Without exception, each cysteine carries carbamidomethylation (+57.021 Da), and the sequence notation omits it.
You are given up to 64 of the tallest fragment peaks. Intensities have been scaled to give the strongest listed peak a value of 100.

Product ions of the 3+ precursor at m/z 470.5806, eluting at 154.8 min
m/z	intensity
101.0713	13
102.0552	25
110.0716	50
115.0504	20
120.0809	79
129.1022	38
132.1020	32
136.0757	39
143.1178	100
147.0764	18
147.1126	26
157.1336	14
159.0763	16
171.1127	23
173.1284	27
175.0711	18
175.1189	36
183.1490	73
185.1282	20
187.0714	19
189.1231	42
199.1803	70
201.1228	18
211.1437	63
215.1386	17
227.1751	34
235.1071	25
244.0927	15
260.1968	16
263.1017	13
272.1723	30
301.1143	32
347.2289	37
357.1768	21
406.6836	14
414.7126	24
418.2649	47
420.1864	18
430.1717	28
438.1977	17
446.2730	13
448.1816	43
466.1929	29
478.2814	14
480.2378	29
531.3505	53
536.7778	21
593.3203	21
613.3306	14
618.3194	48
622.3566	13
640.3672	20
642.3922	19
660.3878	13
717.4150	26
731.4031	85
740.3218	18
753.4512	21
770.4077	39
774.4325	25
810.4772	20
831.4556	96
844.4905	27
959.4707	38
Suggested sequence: SSGSFIGGGELASLK [99%]
Modifications: none
Chemical formula: C61H100N16O22
Calculated mass: 1408.7198 Da
Precursor mass error: +0.1 ppm
Measured neutral mass: 1408.720 Da
Peptide ends: one end was not made by the enzyme
Fragment assignments: 102.0552 is imm E, 120.0809 is imm F, 129.1022 is y1-18, 147.0764 is a2, 147.1126 is y1, 175.0711 is b2, 201.1228 is y4-17^2, 244.0927 is GGE internal, 260.1968 is y2, 301.1143 is b4-18, 347.2289 is y3, 357.1768 is GGEL internal, 418.2649 is y4, 438.1977 is a5, 448.1816 is b5-18, 466.1929 is b5, 531.3505 is y5, 660.3878 is y6, 717.4150 is y7, 774.4325 is y8, 831.4556 is y9

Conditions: Sample conditions: organism: Synechococcus; treatment: cyanophage infection. The proteins had been digested by trypsin. Acquisition: HCD on Q Exactive.